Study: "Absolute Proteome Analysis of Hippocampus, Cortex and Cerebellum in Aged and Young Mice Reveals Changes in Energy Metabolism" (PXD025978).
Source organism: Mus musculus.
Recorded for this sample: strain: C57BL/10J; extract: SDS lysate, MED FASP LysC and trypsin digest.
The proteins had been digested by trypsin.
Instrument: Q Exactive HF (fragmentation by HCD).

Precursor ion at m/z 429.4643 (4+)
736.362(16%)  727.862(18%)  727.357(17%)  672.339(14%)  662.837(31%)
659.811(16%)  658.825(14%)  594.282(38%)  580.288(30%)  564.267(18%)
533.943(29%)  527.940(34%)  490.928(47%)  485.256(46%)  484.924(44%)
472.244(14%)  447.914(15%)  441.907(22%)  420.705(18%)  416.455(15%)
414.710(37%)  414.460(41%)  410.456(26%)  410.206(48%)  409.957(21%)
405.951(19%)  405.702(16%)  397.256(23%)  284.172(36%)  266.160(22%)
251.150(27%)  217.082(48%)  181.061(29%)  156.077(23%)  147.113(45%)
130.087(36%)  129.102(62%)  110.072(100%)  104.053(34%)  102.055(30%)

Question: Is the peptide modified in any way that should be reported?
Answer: No, nothing to report.

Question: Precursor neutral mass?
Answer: 1713.828 Da. Working: subtract the proton mass 1.00728 from the m/z, then multiply by 4.

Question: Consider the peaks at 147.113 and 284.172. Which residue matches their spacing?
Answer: Spacing 137.059 -> histidine (H), residue mass 137.059.

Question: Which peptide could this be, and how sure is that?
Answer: DEELRRMQEMLHK (near certain)

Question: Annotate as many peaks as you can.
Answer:
- 147.113: y1
- 284.172: y2
- 397.256: y3
- 447.914: y10 3+
- 490.928: y11 3+
- 533.943: y12 3+
- 594.282: b9 2+
- 129.102: y1-H2O
- 130.087: y1-NH3
- 266.160: y2-H2O
- 217.082: a2
- 102.055: imm E
- 104.053: imm M
- 110.072: imm H

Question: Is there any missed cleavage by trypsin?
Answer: Missed after R5 and R6; count 2.

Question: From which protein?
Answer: Septin-4 (Septin4, P28661), residues 457 to 469.

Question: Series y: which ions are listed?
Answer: y1, y2, y3, y10, y11 and y12.

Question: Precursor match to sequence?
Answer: Calc. m/z 429.4645, error -0.6 ppm.